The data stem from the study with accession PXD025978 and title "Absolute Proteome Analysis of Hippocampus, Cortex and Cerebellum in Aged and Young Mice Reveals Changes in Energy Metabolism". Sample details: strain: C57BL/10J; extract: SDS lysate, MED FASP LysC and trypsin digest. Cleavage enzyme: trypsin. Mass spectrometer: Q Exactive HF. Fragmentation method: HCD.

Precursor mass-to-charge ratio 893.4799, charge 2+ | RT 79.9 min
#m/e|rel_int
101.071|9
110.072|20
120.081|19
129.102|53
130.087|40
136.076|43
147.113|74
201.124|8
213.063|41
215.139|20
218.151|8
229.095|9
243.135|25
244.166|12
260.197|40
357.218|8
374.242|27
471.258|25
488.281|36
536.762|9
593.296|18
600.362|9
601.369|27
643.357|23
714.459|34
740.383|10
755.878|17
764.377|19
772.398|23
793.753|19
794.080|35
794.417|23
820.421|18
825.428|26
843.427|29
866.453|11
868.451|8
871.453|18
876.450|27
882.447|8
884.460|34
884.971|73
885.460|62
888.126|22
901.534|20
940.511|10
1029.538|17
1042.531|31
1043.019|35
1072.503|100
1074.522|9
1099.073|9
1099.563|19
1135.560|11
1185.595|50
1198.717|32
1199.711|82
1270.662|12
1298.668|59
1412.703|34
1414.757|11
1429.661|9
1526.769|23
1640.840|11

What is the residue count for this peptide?
It contains 16 residues.

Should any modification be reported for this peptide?
No, there is none to report.

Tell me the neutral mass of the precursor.
With 1.00728 as the proton mass, (m/z − 1.00728) × 2 = 1784.945 Da.

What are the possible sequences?
GRSTLQEANDILNNLK
Confidence: 0.99
Runners-up: n/a

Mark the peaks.
101.071 = Imm-Q, 129.102 = y(1)-H2O, 130.087 = y(1)-NH3, 147.113 = y(1), 215.139 = int. TL, 229.095 = int. NN, 260.197 = y(2), 357.218 = y(3)-NH3, 374.242 = y(3), 471.258 = y(4)-NH3, 488.281 = y(4), 536.762 = b(10)(2+), 593.296 = b(11)(2+), 601.369 = y(5), 643.357 = b(6), 714.459 = y(6), 772.398 = b(7), 820.421 = b(15)(2+), 825.428 = b(8)-H2O, 843.427 = b(8), 884.460 = precursor-H2O(2+), 884.971 = precursor-NH3(2+), 1072.503 = b(10), 1185.595 = b(11), 1298.668 = b(12), 1412.703 = b(13), 1526.769 = b(14)

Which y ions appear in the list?
y1, y2, y3, y4, y5 and y6.

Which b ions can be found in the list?
b6, b7, b8, b10, b11, b12, b13, b14 and b15.

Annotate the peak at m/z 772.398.
That's b(7) at m/z 772.398, in other words the first 7 residues (GRSTLQE), charge 1+.

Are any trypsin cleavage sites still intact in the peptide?
1 left uncut: after R2.